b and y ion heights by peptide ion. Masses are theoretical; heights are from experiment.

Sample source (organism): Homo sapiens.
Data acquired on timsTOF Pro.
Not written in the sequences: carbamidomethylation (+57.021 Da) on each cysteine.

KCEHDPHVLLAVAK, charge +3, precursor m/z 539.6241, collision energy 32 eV
peak 218.150 / 4167 [y2],
peak 317.218 / 595 [y3],
peak 335.634 / 2202 [b5^2],
peak 388.255 / 595 [y4],
peak 418.175 / 2202 [b3],
peak 425.779 / 10000 [y8^2],
peak 452.690 / 4880 [b7^2],
peak 474.305 / 6133 [y9^2],
peak 501.340 / 3870 [y5],
peak 502.224 / 7441 [b8^2],
peak 555.234 / 2500 [b4],
peak 558.766 / 3989 [b9^2],
peak 600.348 / 2500 [y11^2],
peak 614.424 / 6309 [y6],
peak 615.308 / 4941 [b10^2],
peak 650.827 / 4167 [b11^2],
peak 664.870 / 714 [y12^2],
peak 670.261 / 4167 [b5],
peak 713.492 / 2917 [y7],
peak 744.885 / 3511 [y13^2],
peak 767.314 / 4106 [b6],
peak 850.551 / 3511 [y8],
peak 904.373 / 595 [b7],
peak 947.604 / 1250 [y9]

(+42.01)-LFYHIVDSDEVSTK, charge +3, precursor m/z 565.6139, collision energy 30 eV
peak 302.150 / 4011 [b4^2],
peak 303.170 / 5557 [b2],
peak 335.193 / 5430 [y3],
peak 434.261 / 10000 [y4],
peak 465.740 / 4939 [b7^2],
peak 466.234 / 3147 [b3],
peak 509.256 / 3518 [b8^2],
peak 563.304 / 2593 [y5],
peak 566.769 / 3333 [b9^2],
peak 603.293 / 5928 [b4],
peak 615.304 / 9570 [y11^2],
peak 678.330 / 5000 [y6],
peak 696.836 / 3271 [y12^2],
peak 716.377 / 2407 [b5],
peak 765.362 / 2593 [y7],
peak 770.370 / 3643 [y13^2],
peak 815.445 / 4197 [b6],
peak 880.389 / 8335 [y8],
peak 930.472 / 1729 [b7],
peak 979.458 / 2778 [y9],
peak 1092.542 / 3210 [y10],
peak 1132.531 / 3765 [b9],
peak 1229.601 / 4197 [y11],
peak 1261.573 / 679 [b10]

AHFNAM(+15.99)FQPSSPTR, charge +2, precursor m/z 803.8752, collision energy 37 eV
peak 209.103 / 7051 [b2],
peak 276.167 / 3740 [y2],
peak 356.172 / 10000 [b3],
peak 373.219 / 4893 [y3],
peak 460.251 / 3740 [y4],
peak 470.215 / 3311 [b4],
peak 541.252 / 5254 [b5],
peak 547.283 / 4675 [y5],
peak 644.336 / 6621 [y6],
peak 688.287 / 5972 [b6],
peak 772.395 / 5254 [y7],
peak 835.356 / 3884 [b7],
peak 919.463 / 3022 [y8],
peak 963.414 / 3958 [b8],
peak 1066.499 / 3958 [y9],
peak 1137.536 / 3452 [y10],
peak 1234.531 / 2374 [b11],
peak 1251.579 / 3813 [y11],
peak 1398.647 / 720 [y12]

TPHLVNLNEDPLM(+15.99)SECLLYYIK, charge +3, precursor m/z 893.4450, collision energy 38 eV
peak 260.197 / 10000 [y2],
peak 331.685 / 5410 [b6^2],
peak 423.260 / 7246 [y3],
peak 449.251 / 1021 [b4],
peak 548.319 / 2245 [b5],
peak 586.324 / 5713 [y4],
peak 615.809 / 3979 [b11^2],
peak 662.362 / 4285 [b6],
peak 668.320 / 5000 [y10^2],
peak 699.408 / 5103 [y5],
peak 745.869 / 9795 [b13^2],
peak 773.388 / 8267 [y12^2],
peak 775.446 / 4592 [b7],
peak 812.492 / 5000 [y6],
peak 889.489 / 2754 [b8],
peak 895.423 / 5508 [y14^2],
peak 933.922 / 7959 [b16^2],
peak 972.522 / 6733 [y7],
peak 1018.532 / 5918 [b9],
peak 1101.565 / 5308 [y8],
peak 1128.537 / 3062 [b19^2],
peak 1133.559 / 3469 [b10],
peak 1188.597 / 2142 [y9]

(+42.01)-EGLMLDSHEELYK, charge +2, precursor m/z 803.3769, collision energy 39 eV
peak 310.176 / 5854 [y2],
peak 423.260 / 5693 [y3],
peak 473.206 / 10000 [b4],
peak 552.303 / 3984 [y4],
peak 586.291 / 4958 [b5],
peak 681.345 / 4958 [y5],
peak 701.317 / 4553 [b6],
peak 788.349 / 2195 [b7],
peak 818.404 / 3416 [y6],
peak 905.436 / 3901 [y7],
peak 1020.463 / 1708 [y8],
peak 1054.451 / 3333 [b9],
peak 1133.547 / 975 [y9],
peak 1183.494 / 2114 [b10],
peak 1296.578 / 4309 [b11],
peak 1459.641 / 3660 [b12]

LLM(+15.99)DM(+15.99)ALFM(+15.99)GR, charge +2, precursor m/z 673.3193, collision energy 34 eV
peak 227.175 / 3240 [b2],
peak 232.140 / 2676 [y2],
peak 374.211 / 4460 [b3],
peak 379.176 / 2488 [y3],
peak 489.238 / 4836 [b4],
peak 526.244 / 10000 [y4],
peak 636.273 / 3755 [b5],
peak 639.328 / 5728 [y5],
peak 707.310 / 2722 [b6],
peak 710.365 / 5962 [y6],
peak 820.394 / 1127 [b7],
peak 857.401 / 4038 [y7],
peak 967.463 / 1597 [b8],
peak 972.428 / 3098 [y8],
peak 1114.498 / 1925 [b9],
peak 1119.463 / 2065 [y9]

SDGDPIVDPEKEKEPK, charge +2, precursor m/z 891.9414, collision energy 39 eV
peak 244.166 / 6899 [y2],
peak 260.088 / 5098 [b3],
peak 375.115 / 10000 [b4],
peak 501.303 / 7402 [y4],
peak 585.251 / 4500 [b6],
peak 684.320 / 2600 [b7],
peak 758.441 / 3201 [y6],
peak 799.347 / 3000 [b8],
peak 984.536 / 3201 [y8],
peak 1099.563 / 2000 [y9],
peak 1198.631 / 1200 [y10],
peak 1539.717 / 1300 [b14]

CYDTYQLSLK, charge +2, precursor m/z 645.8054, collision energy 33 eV
peak 324.101 / 4211 [b2],
peak 347.229 / 4736 [y3],
peak 439.128 / 9473 [b3],
peak 460.313 / 9121 [y4],
peak 540.176 / 9121 [b4],
peak 588.372 / 8945 [y5],
peak 751.435 / 1754 [y6],
peak 831.298 / 3684 [b6],
peak 852.483 / 10000 [y7],
peak 967.509 / 5439 [y8],
peak 1130.573 / 4211 [y9]

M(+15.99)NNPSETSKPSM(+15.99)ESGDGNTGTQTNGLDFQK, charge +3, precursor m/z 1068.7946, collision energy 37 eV
peak 262.086 / 10000 [b2],
peak 376.129 / 5942 [b3],
peak 422.240 / 2773 [y3],
peak 473.181 / 2278 [b4],
peak 537.267 / 8516 [y4],
peak 560.213 / 6636 [b5],
peak 650.351 / 4753 [y5],
peak 689.256 / 3762 [b6],
peak 707.372 / 5347 [y6],
peak 740.855 / 5547 [y14^2],
peak 790.304 / 5840 [b7],
peak 821.415 / 4060 [y7],
peak 826.879 / 6138 [y16^2],
peak 862.841 / 5942 [b16^2],
peak 877.336 / 2871 [b8],
peak 922.463 / 5742 [y8],
peak 934.917 / 4158 [y18^2],
peak 948.373 / 3862 [b18^2],
peak 998.897 / 6733 [b19^2],
peak 1005.431 / 5249 [b9],
peak 1077.931 / 5049 [b21^2],
peak 1100.477 / 5942 [y21^2],
peak 1102.483 / 2079 [b10],
peak 1192.484 / 5146 [b23^2],
peak 1208.040 / 6338 [y23^2],
peak 1323.085 / 5444 [y25^2],
peak 1334.558 / 5444 [b26^2],
peak 1366.601 / 6040 [y26^2],
peak 1392.072 / 5347 [b27^2],
peak 1415.128 / 8218 [y27^2],
peak 1472.149 / 4456 [y28^2]

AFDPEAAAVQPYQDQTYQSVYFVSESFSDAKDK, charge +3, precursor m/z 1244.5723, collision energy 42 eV
peak 262.140 / 6743 [y2],
peak 334.140 / 4263 [b3],
peak 461.272 / 3643 [y4],
peak 560.235 / 7056 [b5],
peak 631.272 / 4807 [b6],
peak 663.331 / 5425 [y6],
peak 680.325 / 4807 [y12^2],
peak 702.309 / 2712 [b7],
peak 761.857 / 2094 [y13^2],
peak 773.346 / 6436 [b8],
peak 810.399 / 930 [y7],
peak 811.391 / 1783 [y14^2],
peak 872.415 / 2325 [b9],
peak 897.431 / 4497 [y8],
peak 1000.468 / 4651 [y17^2],
peak 1000.473 / 10000 [b10],
peak 1113.506 / 3257 [y10],
peak 1115.021 / 4031 [y19^2],
peak 1172.534 / 3877 [y20^2],
peak 1366.622 / 2712 [y23^2],
peak 1430.651 / 4263 [y24^2],
peak 1515.704 / 3101 [y26^2],
peak 1522.706 / 1860 [y13],
peak 1551.222 / 6045 [y27^2],
peak 1586.741 / 3643 [y28^2],
peak 1651.262 / 3101 [y29^2]